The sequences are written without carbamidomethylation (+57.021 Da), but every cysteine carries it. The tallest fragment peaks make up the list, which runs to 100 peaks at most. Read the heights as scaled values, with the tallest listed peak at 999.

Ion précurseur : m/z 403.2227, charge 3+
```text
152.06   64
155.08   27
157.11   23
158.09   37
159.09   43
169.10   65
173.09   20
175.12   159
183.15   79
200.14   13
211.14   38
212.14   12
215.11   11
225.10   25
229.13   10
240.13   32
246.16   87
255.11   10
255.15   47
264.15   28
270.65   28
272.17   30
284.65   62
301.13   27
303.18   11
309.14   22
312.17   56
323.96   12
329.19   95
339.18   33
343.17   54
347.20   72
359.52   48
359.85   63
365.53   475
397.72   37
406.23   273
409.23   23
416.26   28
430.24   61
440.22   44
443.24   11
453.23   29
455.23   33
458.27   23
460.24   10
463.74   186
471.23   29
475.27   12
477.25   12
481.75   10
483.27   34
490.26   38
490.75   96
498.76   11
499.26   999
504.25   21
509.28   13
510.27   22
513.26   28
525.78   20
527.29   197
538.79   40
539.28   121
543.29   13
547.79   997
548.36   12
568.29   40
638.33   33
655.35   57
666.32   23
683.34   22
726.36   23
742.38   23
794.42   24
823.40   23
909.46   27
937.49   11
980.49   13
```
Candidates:
- LPADRQPTGPR (99%)
Mods: none
Monoisotopic mass: 1206.6469 Da
Backbone bonds with an ion: 10 of 10
Protein: Response regulator (SPO0931, Q5LUX1)
Taxon: Ruegeria pomeroyi
Precursor neutral mass: 1206.646 Da
Residues whose order the peaks leave open: none
Fragment matches: 175.12 = y_1 +R, 272.17 = y_2 +P, 329.19 = y_3 +G, 430.24 = y_4 +T, 527.29 = y_5 +P, 264.15 = y_5++, 655.35 = y_6 +Q, 406.23 = y_7++ +R, 463.74 = y_8++ +D, 499.26 = y_9++ +A, 547.79 = y_10++ +P, 365.53 = y_10+++, 211.14 = b_2 +LP, 157.11 = y_1-H2O, 158.09 = y_1-NH3, 255.15 = y_2-NH3, 312.17 = y_3-NH3, 509.28 = y_5-H2O, 638.33 = y_6-NH3, 397.72 = y_7-NH3++, 909.46 = y_8-NH3, 455.23 = y_8-NH3++, 980.49 = y_9-NH3, 490.26 = y_9-H2O++, 490.75 = y_9-NH3++, 538.79 = y_10-H2O++, 539.28 = y_10-NH3++, 183.15 = a_2, 155.08 = internal GP, 169.10 = internal PA, 343.17 = internal ADR, 440.22 = internal PADR, 471.23 = internal ADRQ, 483.27 = internal RQPT, 568.29 = internal PADRQ

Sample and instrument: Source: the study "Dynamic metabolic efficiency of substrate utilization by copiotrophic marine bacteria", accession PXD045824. The study covers Alteromonas macleodii and Ruegeria pomeroyi DSS-3. Recorded for this sample: strain: DSS-3; material: cells; medium: glucose + acetate. Proteins were proteolysed with trypsin. Measured on Orbitrap Fusion.